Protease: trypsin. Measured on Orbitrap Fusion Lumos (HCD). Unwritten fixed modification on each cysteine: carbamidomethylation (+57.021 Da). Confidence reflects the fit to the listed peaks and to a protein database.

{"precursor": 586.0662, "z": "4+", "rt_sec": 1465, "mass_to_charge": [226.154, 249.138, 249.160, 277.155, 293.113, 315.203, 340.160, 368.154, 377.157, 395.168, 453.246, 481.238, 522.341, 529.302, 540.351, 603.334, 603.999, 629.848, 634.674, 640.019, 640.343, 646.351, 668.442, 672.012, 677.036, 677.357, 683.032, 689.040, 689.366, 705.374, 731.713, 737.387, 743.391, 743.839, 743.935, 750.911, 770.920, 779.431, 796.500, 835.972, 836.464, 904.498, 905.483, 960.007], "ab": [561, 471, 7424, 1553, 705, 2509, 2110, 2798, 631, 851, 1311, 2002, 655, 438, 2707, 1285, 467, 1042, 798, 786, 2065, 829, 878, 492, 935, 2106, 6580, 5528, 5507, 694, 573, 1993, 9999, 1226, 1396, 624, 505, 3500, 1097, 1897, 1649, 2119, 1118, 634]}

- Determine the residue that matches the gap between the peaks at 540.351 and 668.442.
  The separation is 128.091, consistent with lysine (K) at residue mass 128.095.

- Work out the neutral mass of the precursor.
  (m/z − 1.00728) × 4 = 2340.236 Da.

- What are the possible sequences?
  LYEQHLGK(gg)SNNFQKPKPAK, 99%

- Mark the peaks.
  743.391 y18+++
249.160 a2
689.040 y17+++
779.431 y13++
540.351 y5
315.203 y3
904.498 y15++
835.972 y14++
277.155 b2
603.334 y15+++
796.500 y7
629.848 y11++
668.442 y6
395.168 internal EQH
293.113 internal YE
960.007 y16-NH3++
377.157 internal EQH-H2O
750.911 y12++
226.154 internal KP
770.920 y13-NH3++
529.302 y9++

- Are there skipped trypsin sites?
  No, none.